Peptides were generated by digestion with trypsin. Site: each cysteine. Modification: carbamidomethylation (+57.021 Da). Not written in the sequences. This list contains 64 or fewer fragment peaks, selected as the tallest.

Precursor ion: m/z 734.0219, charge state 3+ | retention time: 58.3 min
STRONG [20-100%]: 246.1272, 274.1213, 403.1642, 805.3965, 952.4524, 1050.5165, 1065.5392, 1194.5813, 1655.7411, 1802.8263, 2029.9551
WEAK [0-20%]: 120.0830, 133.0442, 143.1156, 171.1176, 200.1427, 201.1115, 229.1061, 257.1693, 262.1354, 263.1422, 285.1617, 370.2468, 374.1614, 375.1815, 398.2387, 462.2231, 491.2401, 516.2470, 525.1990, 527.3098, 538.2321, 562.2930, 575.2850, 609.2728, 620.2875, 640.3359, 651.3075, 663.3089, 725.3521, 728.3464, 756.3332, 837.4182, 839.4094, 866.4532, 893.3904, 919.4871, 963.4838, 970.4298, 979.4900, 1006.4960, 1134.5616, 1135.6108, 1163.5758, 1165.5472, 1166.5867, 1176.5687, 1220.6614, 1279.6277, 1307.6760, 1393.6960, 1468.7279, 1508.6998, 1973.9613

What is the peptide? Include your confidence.
1. GIGGIFFDDLDSPSKEEAFR | almost certain

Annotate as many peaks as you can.
120.0830 -> imm F | 143.1156 -> a2 | 171.1176 -> b2 | 200.1427 -> a3 | 285.1617 -> b4 | 370.2468 -> a5 | 398.2387 -> b5 | 525.1990 -> internal FFDD | 527.3098 -> b6-H2O | 651.3075 -> y5 | 728.3464 -> prec-NH3+++ | 866.4532 -> y7 | 893.3904 -> y15-NH3++ | 963.4838 -> y8 | 1006.4960 -> y18-H2O++ | 1050.5165 -> y9 | 1165.5472 -> y10 | 1393.6960 -> y12 | 1508.6998 -> y13 | 1655.7411 -> y14 | 1802.8263 -> y15 | 2029.9551 -> y18

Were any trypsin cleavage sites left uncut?
Yes, 1: after K15.

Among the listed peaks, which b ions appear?
b2, b4 and b5.

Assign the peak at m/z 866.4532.
m/z 866.4532: y7, the last 7 residues (SKEEAFR), charge 1+.